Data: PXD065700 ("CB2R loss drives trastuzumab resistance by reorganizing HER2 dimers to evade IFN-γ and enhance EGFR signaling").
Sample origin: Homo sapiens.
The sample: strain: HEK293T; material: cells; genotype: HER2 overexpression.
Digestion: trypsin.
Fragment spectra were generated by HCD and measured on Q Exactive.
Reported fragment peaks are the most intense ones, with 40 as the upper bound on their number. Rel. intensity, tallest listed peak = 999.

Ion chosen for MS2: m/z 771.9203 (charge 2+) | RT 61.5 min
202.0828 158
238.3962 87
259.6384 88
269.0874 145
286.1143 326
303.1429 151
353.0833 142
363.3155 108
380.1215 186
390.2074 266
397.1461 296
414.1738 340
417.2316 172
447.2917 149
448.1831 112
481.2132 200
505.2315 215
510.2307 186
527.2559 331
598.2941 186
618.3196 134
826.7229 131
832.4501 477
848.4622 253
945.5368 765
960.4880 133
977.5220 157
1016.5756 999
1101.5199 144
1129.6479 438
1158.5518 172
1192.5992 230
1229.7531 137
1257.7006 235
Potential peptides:
* (cam)-NNQLALTLIDTNR, probability 50%
* something else, probability 50%
Neutral mass: 1541.826 Da
Peak annotations: 1016.5756 (y9), 945.5368 (y8), 832.4501 (y7), 1129.6479 (y10), 414.1738 (b3), 527.2559 (b4), 286.1143 (b2), 397.1461 (b3-NH3), 390.2074 (y3), 1257.7006 (y11), 505.2315 (y4), 510.2307 (b4-NH3), 598.2941 (b5), 269.0874 (b2-NH3), 618.3196 (y5)